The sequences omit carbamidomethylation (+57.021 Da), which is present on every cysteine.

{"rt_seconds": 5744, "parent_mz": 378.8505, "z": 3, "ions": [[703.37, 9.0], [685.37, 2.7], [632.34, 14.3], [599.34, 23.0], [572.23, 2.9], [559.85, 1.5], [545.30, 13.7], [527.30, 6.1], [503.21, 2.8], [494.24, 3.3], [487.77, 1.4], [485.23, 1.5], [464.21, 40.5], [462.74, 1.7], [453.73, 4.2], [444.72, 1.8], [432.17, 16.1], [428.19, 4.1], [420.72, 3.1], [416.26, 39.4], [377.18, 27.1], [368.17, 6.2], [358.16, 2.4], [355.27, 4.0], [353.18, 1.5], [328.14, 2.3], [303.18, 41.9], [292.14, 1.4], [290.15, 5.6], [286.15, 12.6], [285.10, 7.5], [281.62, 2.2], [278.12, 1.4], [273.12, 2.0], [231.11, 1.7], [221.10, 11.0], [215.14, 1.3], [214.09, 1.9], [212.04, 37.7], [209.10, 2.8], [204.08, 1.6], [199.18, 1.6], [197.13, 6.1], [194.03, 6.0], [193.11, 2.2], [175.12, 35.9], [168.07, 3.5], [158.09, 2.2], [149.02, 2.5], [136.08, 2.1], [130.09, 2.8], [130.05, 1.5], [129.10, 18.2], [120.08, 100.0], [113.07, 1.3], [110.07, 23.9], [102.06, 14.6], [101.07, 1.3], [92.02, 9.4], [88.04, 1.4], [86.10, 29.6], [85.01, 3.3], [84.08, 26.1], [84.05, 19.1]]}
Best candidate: FM(ox)HASELQR (prob. 99%)
Modifications: oxidation on M2; Theoretical neutral mass: 1133.5288 Da; Matched intensity: 61%; Source protein: UDP-N-acetylglucosamine 1-carboxyvinyltransferase (murA, P56189); Residues: 335-343; Taxon: Helicobacter pylori; Measured neutral mass: 1133.530 Da
Assignments:
m/z 84.05: imm E-H2O
m/z 86.10: imm L/I
m/z 101.07: imm Q
m/z 102.06: imm E
m/z 110.07: imm H
m/z 120.08: imm F
m/z 158.09: y1-NH3
m/z 175.12: y1
m/z 209.10: int HA
m/z 231.11: b2-CH4SO
m/z 285.10: int M(ox)H
m/z 286.15: y2-NH3
m/z 303.18: y2
m/z 368.17: b3-CH4SO
m/z 416.26: y3
m/z 420.72: y7 2+
m/z 432.17: b3
m/z 485.23: y8-H2O 2+
m/z 494.24: y8 2+
m/z 503.21: b4
m/z 527.30: y4-H2O
m/z 545.30: y4
m/z 572.23: b5-H2O
m/z 632.34: y5
m/z 685.37: y6-H2O
m/z 703.37: y6

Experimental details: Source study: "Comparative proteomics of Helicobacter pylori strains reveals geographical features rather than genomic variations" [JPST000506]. Experimental condition: organism: Helicobacter pylori. Digestion of the proteins employed trypsin.